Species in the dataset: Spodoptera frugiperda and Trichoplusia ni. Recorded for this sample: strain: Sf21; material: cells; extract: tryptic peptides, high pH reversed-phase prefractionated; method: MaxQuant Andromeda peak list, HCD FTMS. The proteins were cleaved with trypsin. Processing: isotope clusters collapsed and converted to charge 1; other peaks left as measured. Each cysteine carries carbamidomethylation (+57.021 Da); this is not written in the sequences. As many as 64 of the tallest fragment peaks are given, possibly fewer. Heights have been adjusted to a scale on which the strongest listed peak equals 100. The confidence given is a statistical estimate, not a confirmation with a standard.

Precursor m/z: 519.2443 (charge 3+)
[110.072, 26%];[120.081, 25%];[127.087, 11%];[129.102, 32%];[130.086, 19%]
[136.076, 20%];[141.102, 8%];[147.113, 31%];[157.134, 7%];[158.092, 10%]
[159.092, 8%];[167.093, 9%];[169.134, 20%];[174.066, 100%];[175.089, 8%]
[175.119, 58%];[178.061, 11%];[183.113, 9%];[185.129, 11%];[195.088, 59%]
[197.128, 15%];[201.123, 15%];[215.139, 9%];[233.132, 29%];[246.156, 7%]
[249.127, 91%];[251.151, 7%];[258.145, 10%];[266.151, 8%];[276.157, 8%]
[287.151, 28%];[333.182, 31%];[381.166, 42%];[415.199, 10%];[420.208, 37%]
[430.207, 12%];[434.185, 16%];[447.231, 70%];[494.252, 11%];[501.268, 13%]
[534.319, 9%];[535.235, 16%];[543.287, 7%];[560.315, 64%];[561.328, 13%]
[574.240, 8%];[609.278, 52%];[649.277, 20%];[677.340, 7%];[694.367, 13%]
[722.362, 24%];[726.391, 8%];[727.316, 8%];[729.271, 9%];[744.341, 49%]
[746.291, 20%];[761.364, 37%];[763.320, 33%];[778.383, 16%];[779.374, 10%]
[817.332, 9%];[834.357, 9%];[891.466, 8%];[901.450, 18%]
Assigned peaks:
147.113 y1 +K
276.157 y2 +E
167.093 y3(2+) +G
420.208 y4 +S
535.235 y5 +D
649.277 y6 +N
763.320 y7 +N
834.357 y8 +A
195.088 b2 +GH
381.166 b3 +W
494.252 b4 +I
609.278 b5 +D
722.362 b6 +L
129.102 y1-18
130.086 y1-17
258.145 y2-18
746.291 y7-17
817.332 y8-17
694.367 a6
415.199 internal WID
110.072 immonium H
159.092 immonium W
Peptide: GHWIDLANNDSGEK (confident)
Mods: none; Calculated monoisotopic mass: 1554.7063 Da; Precursor mass error: +3.1 ppm; Matched intensity: 35%; Bond coverage: 12 of 13; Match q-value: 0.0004; Observed mass: 1554.711 Da; Stretches of unproven order: G1-H2